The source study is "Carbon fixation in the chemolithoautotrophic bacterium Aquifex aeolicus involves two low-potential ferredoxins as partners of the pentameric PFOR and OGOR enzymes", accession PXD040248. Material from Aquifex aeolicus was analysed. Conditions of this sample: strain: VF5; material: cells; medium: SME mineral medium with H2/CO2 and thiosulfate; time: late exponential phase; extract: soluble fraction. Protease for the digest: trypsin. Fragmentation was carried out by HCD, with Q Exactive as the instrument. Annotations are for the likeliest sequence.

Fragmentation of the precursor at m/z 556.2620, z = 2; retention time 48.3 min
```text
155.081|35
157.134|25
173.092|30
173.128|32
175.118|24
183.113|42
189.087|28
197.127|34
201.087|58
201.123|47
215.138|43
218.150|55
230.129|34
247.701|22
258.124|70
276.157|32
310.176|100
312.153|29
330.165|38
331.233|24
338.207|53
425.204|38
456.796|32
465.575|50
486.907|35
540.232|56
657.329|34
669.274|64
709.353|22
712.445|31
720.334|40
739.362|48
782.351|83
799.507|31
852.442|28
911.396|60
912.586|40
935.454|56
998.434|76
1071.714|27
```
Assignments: [(310.176, "y2 +YK"), (425.204, "y3 +D"), (540.232, "y4 +N[Deamidated]"), (669.274, "y5 +E"), (782.351, "y6 +I"), (911.396, "y7 +E"), (998.434, "y8 +S"), (201.123, "b2 +LS"), (330.165, "b3 +E"), (183.113, "b2-H2O"), (312.153, "b3-H2O"), (173.128, "a2")]
Candidate: LSEIEN[Deamidated]DYK, very high
PTMs: deamidation on N6 | Theoretical neutral mass: 1110.5081 Da | Precursor mass error: +1.2 ppm | Intensity explained: 39% | Backbone bonds with an ion: 7 of 8 | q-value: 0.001 | Source protein: Glutamate synthase [NADPH] large chain (gltB, O67512) | Position in protein: 423-431 | Neutral mass: 1110.509 Da | Residues the ladder does not order: Y8-K9